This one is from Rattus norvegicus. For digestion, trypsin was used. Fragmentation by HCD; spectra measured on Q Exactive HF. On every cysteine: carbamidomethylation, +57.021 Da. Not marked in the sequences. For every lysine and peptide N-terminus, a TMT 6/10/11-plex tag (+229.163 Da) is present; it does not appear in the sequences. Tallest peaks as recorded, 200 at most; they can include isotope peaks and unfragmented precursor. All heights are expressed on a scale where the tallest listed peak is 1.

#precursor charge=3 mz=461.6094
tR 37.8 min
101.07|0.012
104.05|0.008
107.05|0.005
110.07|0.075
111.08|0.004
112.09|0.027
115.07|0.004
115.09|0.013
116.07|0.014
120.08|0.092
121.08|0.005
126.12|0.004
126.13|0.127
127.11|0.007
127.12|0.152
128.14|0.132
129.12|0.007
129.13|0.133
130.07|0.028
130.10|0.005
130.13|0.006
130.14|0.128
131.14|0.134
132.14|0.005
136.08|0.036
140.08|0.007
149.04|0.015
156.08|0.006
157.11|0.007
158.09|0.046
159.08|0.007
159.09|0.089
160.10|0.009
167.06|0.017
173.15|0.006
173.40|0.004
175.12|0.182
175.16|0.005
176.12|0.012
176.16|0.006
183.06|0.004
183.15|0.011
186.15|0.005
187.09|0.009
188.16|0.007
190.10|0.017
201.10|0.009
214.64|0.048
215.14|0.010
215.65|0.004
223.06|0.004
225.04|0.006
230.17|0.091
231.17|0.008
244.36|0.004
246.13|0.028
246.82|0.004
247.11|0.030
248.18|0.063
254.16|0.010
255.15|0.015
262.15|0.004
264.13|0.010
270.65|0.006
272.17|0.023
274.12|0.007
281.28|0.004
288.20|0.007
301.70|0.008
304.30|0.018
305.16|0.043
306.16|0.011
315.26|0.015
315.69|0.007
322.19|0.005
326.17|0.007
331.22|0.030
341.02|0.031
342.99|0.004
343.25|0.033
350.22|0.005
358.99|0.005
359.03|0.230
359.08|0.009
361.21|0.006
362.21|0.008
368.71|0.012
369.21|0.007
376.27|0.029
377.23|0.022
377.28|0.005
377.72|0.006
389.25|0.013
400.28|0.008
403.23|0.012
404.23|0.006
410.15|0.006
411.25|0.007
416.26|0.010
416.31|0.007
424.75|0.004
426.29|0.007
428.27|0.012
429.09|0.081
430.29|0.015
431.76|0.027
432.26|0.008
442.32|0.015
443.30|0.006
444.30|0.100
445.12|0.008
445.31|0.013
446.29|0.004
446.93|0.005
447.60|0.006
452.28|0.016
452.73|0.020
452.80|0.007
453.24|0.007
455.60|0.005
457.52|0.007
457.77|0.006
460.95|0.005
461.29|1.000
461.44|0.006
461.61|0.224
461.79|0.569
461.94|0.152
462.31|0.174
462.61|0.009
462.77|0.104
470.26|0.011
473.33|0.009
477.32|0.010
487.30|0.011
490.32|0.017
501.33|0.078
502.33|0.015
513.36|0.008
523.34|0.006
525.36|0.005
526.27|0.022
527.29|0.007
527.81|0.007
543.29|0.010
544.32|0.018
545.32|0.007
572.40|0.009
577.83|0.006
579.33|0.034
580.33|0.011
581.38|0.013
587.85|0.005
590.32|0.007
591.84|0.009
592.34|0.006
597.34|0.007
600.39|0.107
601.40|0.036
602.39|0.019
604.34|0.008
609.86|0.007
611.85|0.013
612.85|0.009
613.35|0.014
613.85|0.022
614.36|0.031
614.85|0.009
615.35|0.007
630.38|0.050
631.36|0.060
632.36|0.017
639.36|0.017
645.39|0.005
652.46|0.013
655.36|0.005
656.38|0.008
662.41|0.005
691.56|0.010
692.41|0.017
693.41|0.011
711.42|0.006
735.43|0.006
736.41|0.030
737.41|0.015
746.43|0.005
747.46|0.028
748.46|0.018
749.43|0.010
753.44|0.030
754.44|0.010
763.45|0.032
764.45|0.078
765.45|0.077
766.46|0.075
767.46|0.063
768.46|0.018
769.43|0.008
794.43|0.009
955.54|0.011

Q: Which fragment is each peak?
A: 175.12 is y(1) +R | 272.17 is y(2) +P | 428.27 is y(3) +R | 214.64 is y(3)²⁺ | 543.29 is y(4) +D | 656.38 is y(5) +L | 753.44 is y(6) +P | 470.26 is y(7)²⁺ +W | 331.22 is b(1) +T | 444.30 is b(2) +L | 630.38 is b(3) +W | 955.54 is b(6) +PLD | 157.11 is y(1)-H2O | 158.09 is y(1)-NH3 | 254.16 is y(2)-H2O | 255.15 is y(2)-NH3 | 411.25 is y(3)-NH3 | 526.27 is y(4)-NH3 | 639.36 is y(5)-NH3 | 735.43 is y(6)-H2O | 736.41 is y(6)-NH3 | 368.71 is y(6)-NH3²⁺ | 426.29 is b(2)-H2O | 416.31 is a(2) | 602.39 is a(3) | 455.60 is precursor-H2O³⁺ | 461.61 is precursor³⁺ | 326.17 is int PLD | 579.33 is int PLDRP | 112.09 is immonium R-NH3 | 159.09 is immonium W | 230.17 is tag ion | 126.12 is reporter ion | 126.13 is reporter ion | 127.12 is reporter ion | 128.14 is reporter ion | 129.13 is reporter ion | 130.13 is reporter ion | 130.14 is reporter ion | 131.14 is reporter ion | 132.14 is reporter ion+i | 160.10 is immonium W+i | 176.12 is y(1)+i | 215.14 is y(3)²⁺+i | 215.65 is y(3)²⁺+2i | 231.17 is tag ion+i | 369.21 is y(6)-NH3²⁺+i | 445.31 is b(2)+i | 461.94 is precursor³⁺+i | 580.33 is int PLDRP+i | 737.41 is y(6)-NH3+i | 754.44 is y(6)+i

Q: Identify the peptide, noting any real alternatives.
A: TLWPLDRPR, probability 99%